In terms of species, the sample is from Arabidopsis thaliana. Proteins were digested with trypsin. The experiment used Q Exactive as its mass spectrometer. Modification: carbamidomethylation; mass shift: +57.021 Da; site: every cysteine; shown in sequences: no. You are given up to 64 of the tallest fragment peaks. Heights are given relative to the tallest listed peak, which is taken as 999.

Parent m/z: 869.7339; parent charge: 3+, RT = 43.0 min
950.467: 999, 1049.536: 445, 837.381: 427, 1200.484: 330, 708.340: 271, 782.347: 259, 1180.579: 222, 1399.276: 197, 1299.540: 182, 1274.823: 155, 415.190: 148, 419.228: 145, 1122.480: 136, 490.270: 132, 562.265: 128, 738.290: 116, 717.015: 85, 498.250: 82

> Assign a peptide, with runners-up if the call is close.
1. SQQAFGYSSEDVQMVIESMASQGK, 0.99

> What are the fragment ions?
b4 415.190
y4 419.228
y5 490.270
b5 562.265
y7 708.340
b7 782.347
y8 837.381
y9 950.467
y10 1049.536
y11 1180.579
b11 1200.484
b12 1299.540

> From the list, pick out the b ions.
b4, b5, b7, b11 and b12.

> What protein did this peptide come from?
Ferredoxin-dependent glutamate synthase 1, chloroplastic/mitochondrial (GLU1, Q9ZNZ7), residues 555 to 578; number of other genes with the same peptide: 3.

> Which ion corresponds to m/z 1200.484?
The ion observed at m/z 1200.484 is b11. It represents the first 11 residues (SQQAFGYSSED), charge 1+.